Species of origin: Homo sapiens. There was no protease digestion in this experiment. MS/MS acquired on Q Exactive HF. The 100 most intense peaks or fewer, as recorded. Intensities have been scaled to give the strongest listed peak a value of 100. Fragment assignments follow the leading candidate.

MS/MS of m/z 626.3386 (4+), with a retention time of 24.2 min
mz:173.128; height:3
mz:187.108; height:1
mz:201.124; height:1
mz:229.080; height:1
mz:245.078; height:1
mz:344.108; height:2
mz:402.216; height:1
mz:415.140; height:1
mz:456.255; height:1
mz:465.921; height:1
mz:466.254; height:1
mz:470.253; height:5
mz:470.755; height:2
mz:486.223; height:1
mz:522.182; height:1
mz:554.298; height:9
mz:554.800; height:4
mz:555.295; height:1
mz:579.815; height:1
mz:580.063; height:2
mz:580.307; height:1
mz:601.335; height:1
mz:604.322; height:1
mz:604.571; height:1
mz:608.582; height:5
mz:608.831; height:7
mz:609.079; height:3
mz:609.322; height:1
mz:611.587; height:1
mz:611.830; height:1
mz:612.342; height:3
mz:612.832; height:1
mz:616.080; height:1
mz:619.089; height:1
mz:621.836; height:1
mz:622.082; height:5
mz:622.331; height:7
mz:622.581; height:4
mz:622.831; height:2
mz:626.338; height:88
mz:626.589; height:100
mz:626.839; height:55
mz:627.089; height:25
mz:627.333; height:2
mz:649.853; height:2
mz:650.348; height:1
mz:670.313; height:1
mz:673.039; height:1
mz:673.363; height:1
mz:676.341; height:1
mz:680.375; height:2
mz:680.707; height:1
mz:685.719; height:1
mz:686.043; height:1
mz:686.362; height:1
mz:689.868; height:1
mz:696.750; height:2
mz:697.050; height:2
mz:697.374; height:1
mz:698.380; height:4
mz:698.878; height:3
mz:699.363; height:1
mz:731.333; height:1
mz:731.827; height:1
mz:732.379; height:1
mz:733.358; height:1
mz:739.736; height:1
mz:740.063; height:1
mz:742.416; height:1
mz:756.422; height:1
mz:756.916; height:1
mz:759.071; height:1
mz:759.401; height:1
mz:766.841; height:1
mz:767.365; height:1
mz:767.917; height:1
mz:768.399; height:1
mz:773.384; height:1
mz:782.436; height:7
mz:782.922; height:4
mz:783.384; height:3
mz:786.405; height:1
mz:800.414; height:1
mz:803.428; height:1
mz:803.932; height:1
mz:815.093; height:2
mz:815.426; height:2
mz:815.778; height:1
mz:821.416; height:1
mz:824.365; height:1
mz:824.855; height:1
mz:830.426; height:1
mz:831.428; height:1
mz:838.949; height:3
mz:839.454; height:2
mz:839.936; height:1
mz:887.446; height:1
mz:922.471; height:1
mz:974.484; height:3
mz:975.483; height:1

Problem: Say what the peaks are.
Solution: [(187.108, "y2"), (601.335, "y12++"), (649.853, "y13++"), (698.380, "y14++"), (465.921, "y14+++"), (782.436, "y16++"), (673.039, "y20+++"), (739.736, "y22+++"), (486.223, "b4"), (670.313, "b6"), (783.384, "b7"), (470.253, "b8++"), (554.298, "b10++"), (402.216, "b11+++"), (756.422, "b14++"), (697.050, "b20+++"), (830.426, "y8-NH3"), (887.446, "y9-NH3"), (974.484, "y10-NH3"), (689.868, "y14-NH3++"), (922.471, "b8-NH3"), (621.836, "precursor-H2O++++"), (622.082, "precursor-NH3++++"), (626.338, "precursor++++"), (466.254, "y14+++ isotope"), (470.755, "b8++ isotope"), (554.800, "b10++ isotope"), (555.295, "b10++ 2nd isotope"), (622.331, "precursor-NH3++++ isotope"), (622.581, "precursor-NH3++++ 2nd isotope"), (622.831, "precursor-NH3++++ 3rd isotope"), (626.589, "precursor++++ isotope"), (626.839, "precursor++++ 2nd isotope"), (627.089, "precursor++++ 3rd isotope"), (650.348, "y13++ isotope"), (673.363, "y20+++ isotope"), (697.374, "b20+++ isotope"), (698.878, "y14++ isotope"), (740.063, "y22+++ isotope"), (756.916, "b14++ isotope"), (831.428, "y8-NH3 isotope"), (975.483, "y10-NH3 isotope")]

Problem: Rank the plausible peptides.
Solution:
1) REEAPSLRPAPPPISGGGYRARPA, 0.99

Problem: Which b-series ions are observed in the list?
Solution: b4, b6, b7, b8, b10, b11, b14 and b20.

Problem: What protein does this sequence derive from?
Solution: Fibrinogen beta chain (FGB, P02675), residues 53 to 76.